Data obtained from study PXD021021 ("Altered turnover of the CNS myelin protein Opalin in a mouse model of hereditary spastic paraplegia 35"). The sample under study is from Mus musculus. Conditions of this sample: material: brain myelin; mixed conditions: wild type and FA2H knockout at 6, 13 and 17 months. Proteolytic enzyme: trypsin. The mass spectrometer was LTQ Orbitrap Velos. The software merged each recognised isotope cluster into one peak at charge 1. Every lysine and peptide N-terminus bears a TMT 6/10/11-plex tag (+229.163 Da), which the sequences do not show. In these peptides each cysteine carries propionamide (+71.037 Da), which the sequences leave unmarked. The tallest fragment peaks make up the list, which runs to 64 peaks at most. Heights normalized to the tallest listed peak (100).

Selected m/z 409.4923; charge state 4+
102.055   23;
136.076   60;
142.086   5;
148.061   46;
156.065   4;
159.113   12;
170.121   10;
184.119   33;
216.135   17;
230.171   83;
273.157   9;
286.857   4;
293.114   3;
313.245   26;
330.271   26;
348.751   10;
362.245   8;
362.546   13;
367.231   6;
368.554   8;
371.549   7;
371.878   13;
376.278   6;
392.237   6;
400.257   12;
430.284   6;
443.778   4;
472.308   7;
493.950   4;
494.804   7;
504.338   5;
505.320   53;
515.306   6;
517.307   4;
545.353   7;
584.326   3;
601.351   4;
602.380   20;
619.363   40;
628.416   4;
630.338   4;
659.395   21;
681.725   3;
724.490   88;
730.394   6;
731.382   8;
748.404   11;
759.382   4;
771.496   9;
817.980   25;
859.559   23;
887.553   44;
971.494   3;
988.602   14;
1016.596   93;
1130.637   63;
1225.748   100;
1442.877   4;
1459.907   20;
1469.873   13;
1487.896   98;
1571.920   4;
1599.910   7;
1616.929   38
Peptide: HKYENKE (almost certain)
Modifications: only the fixed ones | Mass error: +0.3 ppm | Matched intensity: 64% | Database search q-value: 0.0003 | Protein match: Cytochrome b-c1 complex subunit 9 (Uqcr10, Q8R1I1) | Position in protein: 58-64 | Organism: Mus musculus | Precursor neutral mass: 1633.940 Da
Peak identities: 102.055 is imm(E), 136.076 is imm(Y), 148.061 is y1, 184.119 is b1++, 230.171 is whole tag, 293.114 is int. YE, 367.231 is b1, 472.308 is int. NK, 505.320 is y2, 601.351 is y3-H2O, 619.363 is y3, 724.490 is b2, 730.394 is y4-H2O, 731.382 is y4-NH3, 748.404 is y4, 817.980 is precursor++, 859.559 is a3, 887.553 is b3, 988.602 is a4, 1016.596 is b4, 1130.637 is b5, 1459.907 is a6, 1487.896 is b6